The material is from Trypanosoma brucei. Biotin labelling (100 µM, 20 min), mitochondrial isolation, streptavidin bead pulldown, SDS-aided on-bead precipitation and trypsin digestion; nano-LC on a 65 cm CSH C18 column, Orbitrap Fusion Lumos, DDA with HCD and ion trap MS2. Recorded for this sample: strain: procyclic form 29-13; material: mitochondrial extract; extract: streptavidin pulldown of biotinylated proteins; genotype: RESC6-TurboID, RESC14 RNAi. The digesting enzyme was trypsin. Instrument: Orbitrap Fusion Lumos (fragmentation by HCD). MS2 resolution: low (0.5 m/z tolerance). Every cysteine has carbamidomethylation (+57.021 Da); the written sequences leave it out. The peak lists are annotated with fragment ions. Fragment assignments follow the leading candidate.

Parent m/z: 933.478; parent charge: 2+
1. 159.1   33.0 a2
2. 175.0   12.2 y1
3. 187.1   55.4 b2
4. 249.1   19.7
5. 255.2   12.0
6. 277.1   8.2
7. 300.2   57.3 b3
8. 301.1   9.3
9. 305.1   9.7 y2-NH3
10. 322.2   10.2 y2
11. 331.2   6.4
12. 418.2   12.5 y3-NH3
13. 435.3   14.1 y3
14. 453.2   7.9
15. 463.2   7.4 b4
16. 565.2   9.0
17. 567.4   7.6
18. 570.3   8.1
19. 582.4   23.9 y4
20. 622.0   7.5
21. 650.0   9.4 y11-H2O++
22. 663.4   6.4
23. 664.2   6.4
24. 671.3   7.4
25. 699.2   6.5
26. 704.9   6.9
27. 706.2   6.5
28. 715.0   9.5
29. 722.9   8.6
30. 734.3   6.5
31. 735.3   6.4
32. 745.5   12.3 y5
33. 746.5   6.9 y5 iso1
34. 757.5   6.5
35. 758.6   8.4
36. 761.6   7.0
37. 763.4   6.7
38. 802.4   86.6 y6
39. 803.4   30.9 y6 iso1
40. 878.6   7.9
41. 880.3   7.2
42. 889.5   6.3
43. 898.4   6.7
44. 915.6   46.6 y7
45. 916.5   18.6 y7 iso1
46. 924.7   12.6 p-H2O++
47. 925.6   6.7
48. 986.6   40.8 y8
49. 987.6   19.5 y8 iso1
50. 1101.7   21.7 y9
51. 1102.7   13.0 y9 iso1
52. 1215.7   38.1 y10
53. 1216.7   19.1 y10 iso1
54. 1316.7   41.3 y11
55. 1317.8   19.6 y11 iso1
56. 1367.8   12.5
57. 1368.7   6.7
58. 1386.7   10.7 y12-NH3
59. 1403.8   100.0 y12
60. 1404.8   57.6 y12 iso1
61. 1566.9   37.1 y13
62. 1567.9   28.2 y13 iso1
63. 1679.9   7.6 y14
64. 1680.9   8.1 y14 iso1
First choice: SVLYSTNDAIGYFLFR [0.99]
Modified residues: none
Elemental formula: C88H128N20O25
Share of listed intensity explained: 79%
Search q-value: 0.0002
Protein match: Methyltransferase (Tb11.02.2710, Q385R2)
Location: 245-260
Observed mass: 1864.941 Da
Order not shown by the fragments: S1-V2